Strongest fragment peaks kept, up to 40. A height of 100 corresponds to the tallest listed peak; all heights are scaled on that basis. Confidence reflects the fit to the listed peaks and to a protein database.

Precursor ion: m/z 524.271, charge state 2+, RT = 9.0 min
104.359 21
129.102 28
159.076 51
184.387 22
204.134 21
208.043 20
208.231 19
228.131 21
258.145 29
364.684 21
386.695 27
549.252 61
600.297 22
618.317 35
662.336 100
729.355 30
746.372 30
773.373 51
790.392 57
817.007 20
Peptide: TGVQITEDGK
Reliability: 99%
Elemental formula: C43H74N12O18
Bond coverage: 5 of 9
From protein: Large ribosomal subunit protein uL24 (rplX, A0A4P9C847)
Measured neutral mass: 1046.527 Da
Stretches of unproven order: T1-G2, T6-D8, G9-K10
Fragment annotation:
662.336 y6
549.252 y5
790.392 y7
773.373 y7-17
159.076 b2
258.145 b3
129.102 y1-18
386.695 y7-18(2+)
204.134 y2

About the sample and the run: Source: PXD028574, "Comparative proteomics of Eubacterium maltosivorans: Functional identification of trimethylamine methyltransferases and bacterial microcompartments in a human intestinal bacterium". Derived from Eubacterium maltosivorans. The proteins underwent trypsin digestion. The fragmentation method was HCD, and the measurements were made on Orbitrap Exploris 480.